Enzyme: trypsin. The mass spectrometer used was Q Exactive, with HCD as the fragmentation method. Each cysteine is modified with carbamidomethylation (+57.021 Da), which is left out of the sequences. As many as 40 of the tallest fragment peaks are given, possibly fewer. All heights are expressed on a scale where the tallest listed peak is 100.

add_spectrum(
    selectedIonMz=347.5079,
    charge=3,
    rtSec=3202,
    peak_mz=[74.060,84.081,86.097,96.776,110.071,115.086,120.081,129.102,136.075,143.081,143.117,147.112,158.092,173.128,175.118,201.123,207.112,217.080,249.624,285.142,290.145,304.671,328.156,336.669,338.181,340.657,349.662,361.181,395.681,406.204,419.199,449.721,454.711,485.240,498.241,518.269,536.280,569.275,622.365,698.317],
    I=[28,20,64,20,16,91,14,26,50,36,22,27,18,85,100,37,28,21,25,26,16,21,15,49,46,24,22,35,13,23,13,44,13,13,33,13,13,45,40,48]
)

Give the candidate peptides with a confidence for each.
  AASLEAHADR (99%)

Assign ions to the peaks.
L/I immonium 86.10
H immonium 110.07
a(2) 115.09
b(2) 143.08
y(1)-NH3 158.09
int(SL-CO) 173.13
y(1) 175.12
int(SL) 201.12
y(4) 2+ 249.62
y(5) 2+ 285.14
y(2) 290.15
y(6)-H2O 2+ 340.66
y(6) 2+ 349.66
y(3) 361.18
y(7) 2+ 406.20
y(8) 2+ 449.72
y(9) 2+ 485.24
y(4) 498.24
y(5) 569.28
y(6) 698.32

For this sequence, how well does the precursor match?
Theory gives m/z 347.5088; the error is then -2.7 ppm.

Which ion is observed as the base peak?
The peak at m/z 175.118 is assigned to y(1), which represents the last residue (R), charge 1+.

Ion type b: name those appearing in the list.
b2.

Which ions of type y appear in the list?
y1, y2, y3, y4, y5, y6, y7, y8 and y9.